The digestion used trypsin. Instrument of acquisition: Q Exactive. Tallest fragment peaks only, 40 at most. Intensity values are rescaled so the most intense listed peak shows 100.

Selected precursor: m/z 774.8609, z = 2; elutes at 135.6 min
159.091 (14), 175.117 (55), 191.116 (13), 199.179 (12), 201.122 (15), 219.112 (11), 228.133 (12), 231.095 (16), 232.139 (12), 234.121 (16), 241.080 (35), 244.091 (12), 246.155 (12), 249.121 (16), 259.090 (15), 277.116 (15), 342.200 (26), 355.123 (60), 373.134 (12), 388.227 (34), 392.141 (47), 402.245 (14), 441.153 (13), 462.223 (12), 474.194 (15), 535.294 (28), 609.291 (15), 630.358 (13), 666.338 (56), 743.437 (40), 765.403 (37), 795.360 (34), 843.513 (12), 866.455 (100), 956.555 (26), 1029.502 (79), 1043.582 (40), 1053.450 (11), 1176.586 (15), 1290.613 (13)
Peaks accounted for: 175.12 (y1), 232.14 (y2), 388.23 (y4), 535.29 (y5), 666.34 (y6), 765.40 (y7), 866.46 (y8), 1029.50 (y9), 1176.59 (y10), 1290.61 (y11), 259.09 (b2), 373.13 (b3), 241.08 (b2-H2O), 355.12 (b3-H2O), 231.10 (a2), 201.12 (int TV), 244.09 (int EN)
First choice: EENFYTVMFGVGR
Posterior probability: 0.99
Modifications: none
Formula: C70H101N17O21S
Theoretical neutral mass: 1547.7079 Da
Matched intensity: 57%
Backbone bonds with an ion: 10 of 12
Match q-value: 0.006
Measured neutral mass: 1547.707 Da
Specificity: one end was not made by the enzyme
Order not fixed by the main ion series: G10-V11